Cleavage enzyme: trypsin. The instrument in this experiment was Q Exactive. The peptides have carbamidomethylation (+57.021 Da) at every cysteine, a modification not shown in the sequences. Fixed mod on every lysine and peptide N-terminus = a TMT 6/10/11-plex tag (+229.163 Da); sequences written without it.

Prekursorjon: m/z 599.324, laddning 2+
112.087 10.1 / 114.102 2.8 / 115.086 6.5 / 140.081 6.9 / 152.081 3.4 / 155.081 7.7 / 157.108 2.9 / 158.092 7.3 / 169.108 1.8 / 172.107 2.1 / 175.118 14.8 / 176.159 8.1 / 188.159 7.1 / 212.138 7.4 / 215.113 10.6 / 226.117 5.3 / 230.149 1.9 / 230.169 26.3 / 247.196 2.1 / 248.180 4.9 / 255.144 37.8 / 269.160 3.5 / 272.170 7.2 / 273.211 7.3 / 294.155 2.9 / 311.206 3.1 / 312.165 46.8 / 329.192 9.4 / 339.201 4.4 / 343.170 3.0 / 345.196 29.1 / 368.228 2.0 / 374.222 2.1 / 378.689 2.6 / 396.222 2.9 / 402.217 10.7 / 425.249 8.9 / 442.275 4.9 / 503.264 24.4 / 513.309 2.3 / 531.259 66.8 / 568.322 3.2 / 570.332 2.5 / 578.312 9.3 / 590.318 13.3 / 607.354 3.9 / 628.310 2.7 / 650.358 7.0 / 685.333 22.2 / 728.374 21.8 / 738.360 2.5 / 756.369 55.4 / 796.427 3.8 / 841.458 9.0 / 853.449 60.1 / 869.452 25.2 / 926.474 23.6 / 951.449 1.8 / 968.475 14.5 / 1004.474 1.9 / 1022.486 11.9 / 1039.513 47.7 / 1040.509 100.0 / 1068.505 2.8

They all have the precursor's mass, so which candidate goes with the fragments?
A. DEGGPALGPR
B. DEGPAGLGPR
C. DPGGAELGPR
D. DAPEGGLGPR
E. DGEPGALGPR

The peptide is DGEPGALGPR (E). Matched ions (b and y): 12 for A, 12 for B, 9 for C, 9 for D and 16 for E.

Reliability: 99%
Assigned peaks: 175.118 -> y1; 272.170 -> y2; 329.192 -> y3; 442.275 -> y4; 513.309 -> y5; 570.332 -> y6; 796.427 -> y8; 853.449 -> y9; 345.196 -> b1; 402.217 -> b2; 531.259 -> b3; 628.310 -> b4; 685.333 -> b5; 756.369 -> b6; 869.452 -> b7; 926.474 -> b8; 157.108 -> y1-H2O; 158.092 -> y1-NH3; 255.144 -> y2-NH3; 312.165 -> y3-NH3; 425.249 -> y4-NH3; 650.358 -> y7-NH3; 738.360 -> b6-H2O; 374.222 -> a2; 503.264 -> a3; 728.374 -> a6; 841.458 -> a7; 590.318 -> precursor-H2O(2+); 155.081 -> int(PG); 226.117 -> int(PGA); 339.201 -> int(PGAL); 396.222 -> int(PGALG); 112.087 -> immonium R-NH3; 230.169 -> tag ion